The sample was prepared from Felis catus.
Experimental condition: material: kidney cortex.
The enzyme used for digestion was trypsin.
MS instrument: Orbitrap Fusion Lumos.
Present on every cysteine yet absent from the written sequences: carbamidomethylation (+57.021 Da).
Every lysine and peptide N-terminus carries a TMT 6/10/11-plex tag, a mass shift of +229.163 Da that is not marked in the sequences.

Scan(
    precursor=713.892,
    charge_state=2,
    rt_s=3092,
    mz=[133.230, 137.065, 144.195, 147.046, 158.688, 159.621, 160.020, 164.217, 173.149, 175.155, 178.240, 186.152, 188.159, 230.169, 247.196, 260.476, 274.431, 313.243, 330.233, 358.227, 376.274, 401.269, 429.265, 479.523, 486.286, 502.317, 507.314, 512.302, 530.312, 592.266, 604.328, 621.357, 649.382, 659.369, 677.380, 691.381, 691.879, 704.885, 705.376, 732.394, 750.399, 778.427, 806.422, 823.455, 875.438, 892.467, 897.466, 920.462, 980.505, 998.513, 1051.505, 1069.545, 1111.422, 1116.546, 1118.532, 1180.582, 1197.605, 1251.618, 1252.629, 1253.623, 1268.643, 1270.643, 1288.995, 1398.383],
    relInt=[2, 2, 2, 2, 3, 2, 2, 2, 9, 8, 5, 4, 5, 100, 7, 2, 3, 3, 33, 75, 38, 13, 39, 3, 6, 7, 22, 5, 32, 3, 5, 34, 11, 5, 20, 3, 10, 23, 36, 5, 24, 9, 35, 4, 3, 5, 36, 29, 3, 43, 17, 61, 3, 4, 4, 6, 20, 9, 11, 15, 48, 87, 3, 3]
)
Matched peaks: 230.169 [cleaved tag], 330.233 [a1], 358.227 [b1], 376.274 [y1], 401.269 [a2], 429.265 [b2], 502.317 [a3], 507.314 [y2], 512.302 [b3-H2O], 530.312 [b3], 604.328 [y3-NH3], 621.357 [y3], 649.382 [a4], 659.369 [b4-H2O], 677.380 [b4], 704.885 [p-H2O++], 705.376 [p-NH3++], 732.394 [y4-H2O], 750.399 [y4], 778.427 [a5], 806.422 [b5], 892.467 [a6], 897.466 [y5], 920.462 [b6], 980.505 [y6-H2O], 998.513 [y6], 1051.505 [b7], 1069.545 [y7]
Top hit: QATFENMK
Match confidence: confident, 99%
Formula: C57[13C]8H105N13[15N]2O18S
Calculated monoisotopic mass: 1425.7692 Da
Matched intensity: 71%
Bond coverage: 7 of 7
Species: Felis catus
Neutral mass: 1425.769 Da
Order not fixed by the main ion series: none